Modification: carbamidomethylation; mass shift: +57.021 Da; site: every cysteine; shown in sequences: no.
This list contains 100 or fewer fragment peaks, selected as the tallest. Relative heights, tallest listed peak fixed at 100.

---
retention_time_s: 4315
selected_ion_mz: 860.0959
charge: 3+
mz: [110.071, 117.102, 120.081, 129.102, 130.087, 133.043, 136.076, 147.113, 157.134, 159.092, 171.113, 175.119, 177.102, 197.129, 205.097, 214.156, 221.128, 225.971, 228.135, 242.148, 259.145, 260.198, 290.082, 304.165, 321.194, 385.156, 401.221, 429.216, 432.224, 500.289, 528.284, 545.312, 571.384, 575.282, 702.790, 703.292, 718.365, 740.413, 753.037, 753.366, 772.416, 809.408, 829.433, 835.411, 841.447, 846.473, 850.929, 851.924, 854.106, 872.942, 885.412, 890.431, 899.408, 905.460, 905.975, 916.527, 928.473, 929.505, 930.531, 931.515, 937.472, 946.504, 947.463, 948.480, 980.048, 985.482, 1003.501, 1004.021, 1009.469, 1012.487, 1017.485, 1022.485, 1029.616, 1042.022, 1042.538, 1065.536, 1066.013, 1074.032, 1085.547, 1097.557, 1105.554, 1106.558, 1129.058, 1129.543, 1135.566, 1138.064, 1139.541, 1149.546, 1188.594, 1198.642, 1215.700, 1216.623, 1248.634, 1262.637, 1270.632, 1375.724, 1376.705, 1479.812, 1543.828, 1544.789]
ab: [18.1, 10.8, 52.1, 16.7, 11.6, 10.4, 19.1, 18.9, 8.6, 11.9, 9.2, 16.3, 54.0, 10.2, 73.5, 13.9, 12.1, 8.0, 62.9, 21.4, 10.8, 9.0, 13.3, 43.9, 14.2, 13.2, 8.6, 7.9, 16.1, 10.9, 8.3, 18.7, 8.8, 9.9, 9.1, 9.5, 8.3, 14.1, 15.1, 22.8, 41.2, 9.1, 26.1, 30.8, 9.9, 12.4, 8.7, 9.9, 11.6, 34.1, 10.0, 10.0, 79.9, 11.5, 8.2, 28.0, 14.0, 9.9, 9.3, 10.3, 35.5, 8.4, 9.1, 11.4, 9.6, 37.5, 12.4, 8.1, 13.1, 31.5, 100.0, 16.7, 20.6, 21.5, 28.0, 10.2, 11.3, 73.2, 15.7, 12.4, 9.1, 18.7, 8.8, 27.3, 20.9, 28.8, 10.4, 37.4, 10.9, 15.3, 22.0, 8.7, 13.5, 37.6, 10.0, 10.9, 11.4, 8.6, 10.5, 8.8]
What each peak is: [(175.119, "y_1 +R"), (899.408, "y_7"), (1012.487, "y_8 +L"), (1149.546, "y_9 +H"), (575.282, "y_9++"), (1262.637, "y_10 +L"), (1375.724, "y_11 +I"), (1543.828, "y_13 +PA"), (772.416, "y_13++"), (829.433, "y_14++ +N"), (872.942, "y_15++ +S"), (937.472, "y_16++ +E"), (1017.485, "y_17++ +C"), (1074.032, "y_18++ +L"), (1138.064, "y_19++ +Q"), (205.097, "b_2 +GF"), (304.165, "b_3 +V"), (432.224, "b_4 +Q"), (545.312, "b_5 +L"), (1129.058, "b_20++"), (835.411, "y_7-CH4SO"), (1198.642, "y_10-CH4SO"), (1479.812, "y_13-CH4SO"), (740.413, "y_13-CH4SO++"), (928.473, "y_16-H2O++"), (985.482, "y_17-CH4SO++"), (1042.022, "y_18-CH4SO++"), (1129.543, "y_19-NH3++"), (528.284, "b_5-NH3"), (177.102, "a_2"), (228.135, "int(VQ)"), (290.082, "int(CE)"), (110.071, "immonium H"), (120.081, "immonium F"), (133.043, "immonium C(cam)")]
Suggested sequence: GFVQLCESNPAILHLPEM(+15.99)GFFR (strong)
Molecular formula: C117H176N30O32S2
Calculated monoisotopic mass: 2577.2508 Da
Mass error: +5.8 ppm
Backbone bonds with an ion: 15 of 21
Observed mass: 2577.266 Da
Residues whose order the peaks leave open: G1-F2, P10-A11, P16-F20

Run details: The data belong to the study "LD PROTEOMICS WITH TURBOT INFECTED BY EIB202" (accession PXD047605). Organism(s): Scophthalmus maximus. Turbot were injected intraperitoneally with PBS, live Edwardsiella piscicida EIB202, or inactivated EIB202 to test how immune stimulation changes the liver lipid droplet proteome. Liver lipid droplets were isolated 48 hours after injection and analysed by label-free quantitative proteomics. Sample conditions: material: liver lipid droplets; time: 48 hours post-injection; treatment: PBS injection (control). Protein cleavage by trypsin. The spectra come from Q Exactive HF, and fragmentation was by HCD.